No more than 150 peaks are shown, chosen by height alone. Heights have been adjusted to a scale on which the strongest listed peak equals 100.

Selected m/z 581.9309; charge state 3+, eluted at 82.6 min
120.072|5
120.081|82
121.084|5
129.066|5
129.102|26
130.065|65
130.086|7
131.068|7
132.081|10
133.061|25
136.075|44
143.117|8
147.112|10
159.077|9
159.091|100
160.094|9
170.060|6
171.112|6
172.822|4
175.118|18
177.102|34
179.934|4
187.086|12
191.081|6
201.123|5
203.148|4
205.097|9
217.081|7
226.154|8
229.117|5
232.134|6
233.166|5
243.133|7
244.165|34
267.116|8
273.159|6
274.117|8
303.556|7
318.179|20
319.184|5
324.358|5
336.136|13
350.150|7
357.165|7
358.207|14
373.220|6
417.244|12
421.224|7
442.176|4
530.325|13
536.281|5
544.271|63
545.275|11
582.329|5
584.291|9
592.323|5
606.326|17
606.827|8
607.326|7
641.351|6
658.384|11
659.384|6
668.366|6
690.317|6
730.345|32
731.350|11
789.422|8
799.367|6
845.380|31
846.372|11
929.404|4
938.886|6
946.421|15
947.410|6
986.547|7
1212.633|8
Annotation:
147.11 y1
244.17 y2
358.21 y3
544.27 y5
730.35 y6
845.38 y7
946.42 y8
171.11 b2
318.18 b3
129.10 y1-18
130.09 y1-17
226.15 y2-18
357.17 y6-17^2
929.40 y8-17
143.12 a2
177.10 int(GF-28)
205.10 int(GF)
217.08 int(TD)
336.14 int(GFM)
350.15 int(YW)
442.18 int(FMY)
120.08 immonium F
136.08 immonium Y
159.09 immonium W
121.08 immonium F iso1
160.09 immonium W iso1
319.18 b3 iso1
545.28 y5 iso1
731.35 y6 iso1
Match: LGFMYWTDWGENPK (confidence 99%)
Calculated monoisotopic mass: 1742.7763 Da
Intensity explained: 60%
Bonds covered: 9 of 13
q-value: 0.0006
Protein: Low-density lipoprotein receptor-related protein 2 (LRP2, F1N6H1)
Position in protein: 4193-4206
Observed mass: 1742.771 Da
Order not shown by the fragments: L1-G2, M4-W6, G10-E11

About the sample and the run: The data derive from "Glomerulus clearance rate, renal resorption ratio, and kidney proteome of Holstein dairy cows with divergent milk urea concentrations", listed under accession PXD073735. Taxonomy: Bos taurus. Experimental condition: strain: German Holstein; material: kidney cortex and medulla; medium: total mixed ration, 15% crude protein. The sample was digested using trypsin. Instrument = Q Exactive HF.